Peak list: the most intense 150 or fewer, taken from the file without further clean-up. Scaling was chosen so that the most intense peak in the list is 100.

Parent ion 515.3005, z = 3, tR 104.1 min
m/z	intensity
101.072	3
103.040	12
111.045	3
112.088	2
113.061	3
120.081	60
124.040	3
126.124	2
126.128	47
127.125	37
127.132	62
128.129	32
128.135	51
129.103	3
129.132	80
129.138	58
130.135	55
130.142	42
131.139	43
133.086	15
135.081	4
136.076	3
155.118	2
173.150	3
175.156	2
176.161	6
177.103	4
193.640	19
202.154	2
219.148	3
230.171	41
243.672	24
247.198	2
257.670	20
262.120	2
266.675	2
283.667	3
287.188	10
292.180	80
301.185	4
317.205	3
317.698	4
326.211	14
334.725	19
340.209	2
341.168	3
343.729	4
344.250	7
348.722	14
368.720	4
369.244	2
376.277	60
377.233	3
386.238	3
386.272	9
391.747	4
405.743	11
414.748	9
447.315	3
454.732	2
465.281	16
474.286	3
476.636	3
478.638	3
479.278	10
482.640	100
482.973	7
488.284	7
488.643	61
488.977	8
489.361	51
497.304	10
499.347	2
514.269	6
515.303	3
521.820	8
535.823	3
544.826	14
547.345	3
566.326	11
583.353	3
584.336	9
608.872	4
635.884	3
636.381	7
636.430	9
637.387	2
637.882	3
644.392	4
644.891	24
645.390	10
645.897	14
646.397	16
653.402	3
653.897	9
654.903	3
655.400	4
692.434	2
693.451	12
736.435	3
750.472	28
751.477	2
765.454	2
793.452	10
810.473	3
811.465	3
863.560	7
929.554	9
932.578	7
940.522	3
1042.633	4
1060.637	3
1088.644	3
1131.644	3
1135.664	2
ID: (+229.16)-RQS(+79.97)LGGFLK(+229.16) (99%)
Modified residues: a TMT 6/10/11-plex tag on the N-terminus, phosphorylation on S3 and a TMT 6/10/11-plex tag on K9 | Molecular formula: C61[13C]8H117N16[15N]2O19P | Theoretical neutral mass: 1542.8689 Da | Error: +7.0 ppm | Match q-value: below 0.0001 | Protein match: Breast carcinoma-amplified sequence 1 homolog (Bcas1, Q80YN3) | Residues: 599-607 | Residues whose order the peaks leave open: none
Ion assignments:
101.072: imm. Q
112.088: imm. R-17
120.081: imm. F
126.124: reporter ion
126.128: reporter ion
127.125: reporter ion
127.132: reporter ion
128.129: reporter ion
128.135: reporter ion
129.132: reporter ion
129.138: reporter ion
130.135: reporter ion
130.142: reporter ion
131.139: reporter ion
193.640: b1^2
230.171: cleaved tag
257.670: b2^2
262.120: internal GGF
292.180: b3-98^2
341.168: b3^2
348.722: b4-98^2
376.277: y1
377.233: b5-98^2
386.272: b1
405.743: b6-98^2
454.732: b6^2
479.278: b7-98^2
482.640: prec-98^3
482.973: prec-98^3+i
489.361: y2
497.304: b2-17
535.823: b8-98^2
583.353: b3-98
636.430: y3
693.451: y4
750.472: y5
751.477: y5+i
810.473: b6-98
863.560: y6
932.578: y7-98
1060.637: y8-98

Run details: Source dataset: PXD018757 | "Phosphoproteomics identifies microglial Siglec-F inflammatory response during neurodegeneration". Organism(s): Mus musculus. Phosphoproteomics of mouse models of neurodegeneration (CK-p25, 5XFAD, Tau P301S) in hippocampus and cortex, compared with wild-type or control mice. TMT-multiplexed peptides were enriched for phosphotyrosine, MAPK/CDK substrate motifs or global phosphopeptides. Sample conditions: method: TMT labelled, phosphopeptide enrichment, LC-MS/MS. Proteolysis was carried out with trypsin. The experiment used HCD for fragmentation.